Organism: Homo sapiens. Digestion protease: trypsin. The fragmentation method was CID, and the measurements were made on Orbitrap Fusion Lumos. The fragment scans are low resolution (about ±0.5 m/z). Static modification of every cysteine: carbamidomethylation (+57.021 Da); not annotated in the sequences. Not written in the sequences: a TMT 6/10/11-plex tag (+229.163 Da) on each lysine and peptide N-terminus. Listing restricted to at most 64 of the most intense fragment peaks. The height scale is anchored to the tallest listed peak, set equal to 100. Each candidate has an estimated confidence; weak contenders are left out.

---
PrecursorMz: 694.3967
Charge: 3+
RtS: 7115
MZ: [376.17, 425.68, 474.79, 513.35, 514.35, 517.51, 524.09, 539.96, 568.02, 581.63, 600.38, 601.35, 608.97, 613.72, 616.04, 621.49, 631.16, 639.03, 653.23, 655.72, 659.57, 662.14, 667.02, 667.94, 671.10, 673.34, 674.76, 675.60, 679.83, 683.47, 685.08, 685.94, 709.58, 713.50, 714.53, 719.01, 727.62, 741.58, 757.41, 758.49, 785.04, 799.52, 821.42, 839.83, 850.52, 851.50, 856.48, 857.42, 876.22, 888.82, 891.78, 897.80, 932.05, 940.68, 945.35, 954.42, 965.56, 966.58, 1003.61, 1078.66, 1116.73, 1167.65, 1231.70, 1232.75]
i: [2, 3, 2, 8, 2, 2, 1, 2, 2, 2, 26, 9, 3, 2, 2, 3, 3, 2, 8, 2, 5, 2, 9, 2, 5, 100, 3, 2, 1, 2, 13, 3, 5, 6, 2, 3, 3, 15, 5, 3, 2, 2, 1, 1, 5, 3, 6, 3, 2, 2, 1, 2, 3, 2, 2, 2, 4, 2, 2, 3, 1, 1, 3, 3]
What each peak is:
m/z 600.38: y5
m/z 713.50: y6 +I
m/z 850.52: y7 +H
m/z 965.56: y8 +D
m/z 1078.66: y9 +I
m/z 513.35: b3 +ALV
m/z 757.41: b5 +PF
m/z 856.48: b6 +V
m/z 1116.73: b8 +M[Oxidation]I
m/z 1231.70: b9 +D
m/z 685.08: b10^2 +H
m/z 741.58: b11^2 +I
m/z 514.35: b3 M+1
m/z 601.35: y5 M+1
m/z 714.53: y6 M+1
m/z 758.49: b5 M+1
m/z 851.50: y7 M+1
m/z 857.42: b6 M+1
m/z 966.58: y8 M+1
m/z 1232.75: b9 M+1
Leading candidate: ALVPFVM[Oxidation]IDHIPNTIR
Certainty: 99%
Intensity explained: 37%; Bonds covered: 8 of 15; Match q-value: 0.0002; Species: Homo sapiens; Precursor neutral mass: 2080.168 Da